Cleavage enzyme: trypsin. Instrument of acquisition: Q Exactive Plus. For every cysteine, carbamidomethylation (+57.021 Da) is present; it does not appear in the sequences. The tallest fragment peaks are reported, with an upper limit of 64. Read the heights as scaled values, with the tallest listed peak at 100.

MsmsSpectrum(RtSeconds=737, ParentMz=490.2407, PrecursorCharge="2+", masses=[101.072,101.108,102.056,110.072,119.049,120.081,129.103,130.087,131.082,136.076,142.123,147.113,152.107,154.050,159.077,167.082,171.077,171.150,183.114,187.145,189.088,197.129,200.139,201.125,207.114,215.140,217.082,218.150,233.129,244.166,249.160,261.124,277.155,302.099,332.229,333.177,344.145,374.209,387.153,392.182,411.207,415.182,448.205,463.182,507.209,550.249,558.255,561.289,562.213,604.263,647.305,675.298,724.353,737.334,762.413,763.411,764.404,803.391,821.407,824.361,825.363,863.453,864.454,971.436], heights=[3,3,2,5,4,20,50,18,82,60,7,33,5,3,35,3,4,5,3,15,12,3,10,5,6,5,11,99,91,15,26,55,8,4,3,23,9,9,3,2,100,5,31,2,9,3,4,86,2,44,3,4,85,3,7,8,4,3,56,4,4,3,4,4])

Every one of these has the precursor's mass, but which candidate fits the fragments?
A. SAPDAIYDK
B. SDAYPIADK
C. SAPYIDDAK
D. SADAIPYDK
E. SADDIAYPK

Answer C: SAPYIDDAK.

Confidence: very high, 99%
Peak annotations: y1 (147.113) | y2 (218.150) | y3 (333.177) | y4 (448.205) | y5 (561.289) | y6 (724.353) | y7 (821.407) | y7^2+ (411.207) | b2 (159.077) | b6 (647.305) | y1-18 (129.103) | y1-17 (130.087) | y2-18 (200.139) | y2-17 (201.125) | y7-18 (803.391) | a2 (131.082) | int PY-28 (233.129) | int YI-28 (249.160) | int PY (261.124) | int YI (277.155) | int DDA (302.099) | int IDD (344.145) | int PYI (374.209) | int YID (392.182) | int IDDA (415.182) | int YIDD (507.209) | int PYIDD (604.263) | int PYIDDA (675.298) | Imm-K (101.108) | Imm-Y (136.076)